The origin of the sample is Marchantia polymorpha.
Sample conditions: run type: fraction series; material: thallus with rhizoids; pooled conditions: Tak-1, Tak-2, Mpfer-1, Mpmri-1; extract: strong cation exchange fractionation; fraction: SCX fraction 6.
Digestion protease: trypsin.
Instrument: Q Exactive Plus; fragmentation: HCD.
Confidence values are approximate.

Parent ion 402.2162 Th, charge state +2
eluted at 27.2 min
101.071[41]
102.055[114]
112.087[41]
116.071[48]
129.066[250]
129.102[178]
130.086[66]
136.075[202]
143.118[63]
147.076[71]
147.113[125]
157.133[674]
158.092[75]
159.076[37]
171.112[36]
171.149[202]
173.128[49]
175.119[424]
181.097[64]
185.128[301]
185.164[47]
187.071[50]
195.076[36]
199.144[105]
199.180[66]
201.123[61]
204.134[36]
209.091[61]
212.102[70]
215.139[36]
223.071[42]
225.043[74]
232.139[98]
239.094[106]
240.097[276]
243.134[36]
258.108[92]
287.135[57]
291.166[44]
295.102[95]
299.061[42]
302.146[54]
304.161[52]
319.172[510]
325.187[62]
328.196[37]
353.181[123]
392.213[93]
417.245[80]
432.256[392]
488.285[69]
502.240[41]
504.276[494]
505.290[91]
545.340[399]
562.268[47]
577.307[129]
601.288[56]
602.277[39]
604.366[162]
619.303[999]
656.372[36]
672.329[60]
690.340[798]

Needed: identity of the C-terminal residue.
R, that is, arginine.

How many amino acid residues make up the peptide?
Number of residues: 7.

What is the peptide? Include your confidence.
  LADSLER (confidence 99%)

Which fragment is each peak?
102.055 → imm E
112.087 → imm R-NH3
157.133 → a2
158.092 → y1-NH3
159.076 → int AD-CO
173.128 → int SL-CO
175.119 → y1
185.128 → b2
187.071 → int AD
201.123 → int SL
215.139 → int LE-CO
243.134 → int LE
287.135 → y2-NH3
304.161 → y2
417.245 → y3
504.276 → y4
601.288 → y5-H2O
602.277 → y5-NH3
619.303 → y5
672.329 → y6-H2O
690.340 → y6

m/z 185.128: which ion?
That peak, m/z 185.128, is b2: the first 2 residues (LA), charge 1+.

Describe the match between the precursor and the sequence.
Referenced to the computed m/z of 402.2165, the error is -0.8 ppm.

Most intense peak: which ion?
The ion y5 gives the peak at m/z 619.303; it corresponds to the last 5 residues (DSLER), charge 1+.